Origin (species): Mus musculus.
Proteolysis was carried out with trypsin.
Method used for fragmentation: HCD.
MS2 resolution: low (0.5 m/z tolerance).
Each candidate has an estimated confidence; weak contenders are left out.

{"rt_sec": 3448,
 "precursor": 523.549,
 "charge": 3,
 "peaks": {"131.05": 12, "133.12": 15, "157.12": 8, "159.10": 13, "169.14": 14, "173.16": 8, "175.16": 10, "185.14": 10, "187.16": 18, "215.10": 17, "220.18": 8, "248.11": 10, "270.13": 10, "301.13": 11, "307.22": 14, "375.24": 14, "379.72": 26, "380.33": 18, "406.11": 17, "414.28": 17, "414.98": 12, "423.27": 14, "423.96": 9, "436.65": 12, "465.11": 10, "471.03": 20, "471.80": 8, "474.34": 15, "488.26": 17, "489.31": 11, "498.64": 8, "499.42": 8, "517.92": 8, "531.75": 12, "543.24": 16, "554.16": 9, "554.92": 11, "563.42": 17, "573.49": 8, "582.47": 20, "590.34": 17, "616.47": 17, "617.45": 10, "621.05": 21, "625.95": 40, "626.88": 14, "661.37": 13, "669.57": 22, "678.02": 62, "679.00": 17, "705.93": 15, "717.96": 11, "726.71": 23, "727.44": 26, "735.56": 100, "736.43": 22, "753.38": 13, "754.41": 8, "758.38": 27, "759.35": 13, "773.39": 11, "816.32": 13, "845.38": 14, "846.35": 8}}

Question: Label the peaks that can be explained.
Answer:
131.05 → a2
159.10 → b2
307.22 → y2
406.11 → y3 or b4
474.34 → y7^2
531.75 → y8^2
543.24 → y4
582.47 → y9^2 or b10^2
625.95 → y10^2
705.93 → y11^2
753.38 → b7
754.41 → b7 isotope
816.32 → y6

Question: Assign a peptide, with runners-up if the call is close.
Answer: ASC(+57.02)STDMC(+57.02)IHVC(+57.02)K
Est. probability: 99%

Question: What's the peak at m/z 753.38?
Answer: m/z 753.38 is b7: the first 7 residues (ASCSTDM), charge 1+.

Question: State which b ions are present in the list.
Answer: b2 and b7.